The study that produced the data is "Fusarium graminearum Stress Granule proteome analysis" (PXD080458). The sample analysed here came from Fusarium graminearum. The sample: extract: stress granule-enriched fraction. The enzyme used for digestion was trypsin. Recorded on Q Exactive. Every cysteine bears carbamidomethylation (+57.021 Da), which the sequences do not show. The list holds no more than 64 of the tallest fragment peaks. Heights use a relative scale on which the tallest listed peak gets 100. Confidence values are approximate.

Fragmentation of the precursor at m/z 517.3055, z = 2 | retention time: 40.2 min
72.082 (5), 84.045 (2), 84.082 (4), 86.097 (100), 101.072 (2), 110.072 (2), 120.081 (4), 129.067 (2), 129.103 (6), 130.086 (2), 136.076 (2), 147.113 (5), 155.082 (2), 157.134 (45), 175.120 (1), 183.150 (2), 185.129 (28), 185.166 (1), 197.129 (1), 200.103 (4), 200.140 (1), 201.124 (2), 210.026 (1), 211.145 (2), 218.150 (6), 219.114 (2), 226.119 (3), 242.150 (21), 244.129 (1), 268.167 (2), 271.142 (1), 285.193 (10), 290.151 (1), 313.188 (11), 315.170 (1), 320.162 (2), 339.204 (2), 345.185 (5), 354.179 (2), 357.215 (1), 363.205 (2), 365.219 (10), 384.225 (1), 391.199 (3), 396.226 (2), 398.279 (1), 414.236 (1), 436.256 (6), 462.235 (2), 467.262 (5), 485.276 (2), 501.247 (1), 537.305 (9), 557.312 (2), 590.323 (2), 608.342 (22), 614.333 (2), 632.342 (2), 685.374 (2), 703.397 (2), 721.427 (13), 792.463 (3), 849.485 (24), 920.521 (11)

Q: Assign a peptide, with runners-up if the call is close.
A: LAGAIATAFAK (secure)

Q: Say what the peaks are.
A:
imm. L/I: 86.097
a_2: 157.134
b_2: 185.129
y_9: 849.485
y_6: 608.342
b_3: 242.150
y_7: 721.427
y_10: 920.521
b_4: 313.188
a_4: 285.193
y_3: 365.219
y_5: 537.305
y_2: 218.150
y_1-H2O: 129.103
y_4: 436.256
y_1: 147.113
imm. F: 120.081
int. AGA: 200.103
imm. K-NH3: 84.082
int. ATA-H2O: 226.119
int. ATAF: 391.199
y_8: 792.463
y_1-NH3: 130.086
int. AG: 129.067
y_2-NH3: 201.124
int. AG-CO: 101.072
int. AF: 219.114
int. TAF: 320.162
y_2-H2O: 200.140
int. AIAT: 357.215
int. ATA: 244.129
int. AFA: 290.151

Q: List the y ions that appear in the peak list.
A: y1, y2, y3, y4, y5, y6, y7, y8, y9 and y10.